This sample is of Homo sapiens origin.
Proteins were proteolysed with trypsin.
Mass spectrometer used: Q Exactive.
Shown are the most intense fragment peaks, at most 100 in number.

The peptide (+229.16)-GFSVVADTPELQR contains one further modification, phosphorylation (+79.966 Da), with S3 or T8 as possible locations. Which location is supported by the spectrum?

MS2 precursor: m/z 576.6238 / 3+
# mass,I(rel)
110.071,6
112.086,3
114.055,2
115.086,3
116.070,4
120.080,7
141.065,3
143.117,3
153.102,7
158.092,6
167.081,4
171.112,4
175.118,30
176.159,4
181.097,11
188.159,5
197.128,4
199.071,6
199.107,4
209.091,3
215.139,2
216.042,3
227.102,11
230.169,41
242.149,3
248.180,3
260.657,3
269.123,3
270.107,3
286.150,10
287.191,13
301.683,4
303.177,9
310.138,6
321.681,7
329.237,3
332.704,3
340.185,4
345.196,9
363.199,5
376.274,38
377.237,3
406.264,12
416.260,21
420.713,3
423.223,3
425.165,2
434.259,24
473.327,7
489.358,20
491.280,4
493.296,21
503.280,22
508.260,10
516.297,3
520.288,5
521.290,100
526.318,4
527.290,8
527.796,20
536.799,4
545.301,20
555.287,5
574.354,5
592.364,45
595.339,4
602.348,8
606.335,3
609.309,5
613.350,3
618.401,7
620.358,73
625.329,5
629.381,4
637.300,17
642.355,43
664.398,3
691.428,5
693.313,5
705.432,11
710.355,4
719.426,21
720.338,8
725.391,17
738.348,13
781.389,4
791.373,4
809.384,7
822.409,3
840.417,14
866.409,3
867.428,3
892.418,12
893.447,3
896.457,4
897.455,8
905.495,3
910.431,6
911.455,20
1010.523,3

With the modification at T8, the peptide reads (+229.16)-GFSVVADT(+79.97)PELQR. The fragment evidence, b3 at 521.290, b4 at 620.358 and b5 at 719.426, agrees with T8 but not with S3.

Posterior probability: 99%
Marked peaks: b3 at 521.29, b4 at 620.36, a4 at 592.36, y5 at 642.36, tag ion at 230.17, y1 at 175.12, b2 at 434.26, b3-H2O at 503.28, y3 at 416.26, a3 at 493.30, b5 at 719.43, y8-H3PO4 at 911.46, y4 at 545.30, y6-H3PO4 at 725.39, y7-H3PO4 at 840.42, b1 at 287.19, a2 at 406.26, internal PE at 227.10, y2-NH3 at 286.15, y2 at 303.18, b4-H2O at 602.35, y4-H2O at 527.29, y5++ at 321.68, F immonium at 120.08, y1-NH3 at 158.09, y6-H3PO4++ at 363.20, a5 at 691.43, y5-NH3 at 625.33, internal PEL at 340.19, internal VA at 171.11, internal PE-CO at 199.11, R-NH3 immonium at 112.09, internal VA-CO at 143.12, internal LQ at 242.15, y9-H3PO4 at 1010.52, y7-H3PO4++ at 420.71, internal PE-H2O at 209.09, b7 at 905.50